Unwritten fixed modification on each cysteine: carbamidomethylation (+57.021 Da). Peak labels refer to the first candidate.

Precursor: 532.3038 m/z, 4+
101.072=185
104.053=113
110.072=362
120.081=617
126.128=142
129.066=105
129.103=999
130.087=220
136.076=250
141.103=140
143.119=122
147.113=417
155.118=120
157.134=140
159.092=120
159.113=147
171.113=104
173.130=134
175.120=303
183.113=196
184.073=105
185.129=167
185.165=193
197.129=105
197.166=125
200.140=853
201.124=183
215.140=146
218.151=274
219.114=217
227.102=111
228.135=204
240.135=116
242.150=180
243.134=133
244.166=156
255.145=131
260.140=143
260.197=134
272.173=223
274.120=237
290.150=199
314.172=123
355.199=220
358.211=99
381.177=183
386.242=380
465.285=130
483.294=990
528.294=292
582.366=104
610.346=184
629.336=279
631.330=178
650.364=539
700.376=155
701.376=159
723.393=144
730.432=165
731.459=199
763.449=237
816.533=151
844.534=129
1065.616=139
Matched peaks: 110.072 immonium H; 120.081 immonium F; 129.103 y(1)-H2O; 130.087 y(1)-NH3; 147.113 y(1); 200.140 y(2)-H2O; 201.124 y(2)-NH3; 218.151 y(2); 240.135 int PAA; 242.150 y(5)++; 381.177 int PGPE; 386.242 y(4); 483.294 y(5); 582.366 y(6); 610.346 b(11)++; 650.364 b(12)-NH3++; 723.393 b(13)++; 1065.616 b(9)
Match: KILSEPLHFPGPEVVPPAAK
ID confidence: probable
Backbone bonds with an ion: 8 of 19
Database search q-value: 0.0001
Species: Neurospora crassa
Measured neutral mass: 2125.186 Da
Stretches of unproven order: K1-F9, P10-G11, P12-E13, P17-A18

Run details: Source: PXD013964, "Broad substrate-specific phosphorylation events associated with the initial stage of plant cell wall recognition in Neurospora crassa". The analysed material came from Neurospora crassa. Conditions of this sample: strain: FGSC 2489; genotype: wild type; medium: Vogel's salts, pre-grown on 2% sucrose; treatment: D-xylose; dose: 2 mM; time: 2 minute. Digestion was done with trypsin. The mass spectrometer used for acquisition was Q Exactive.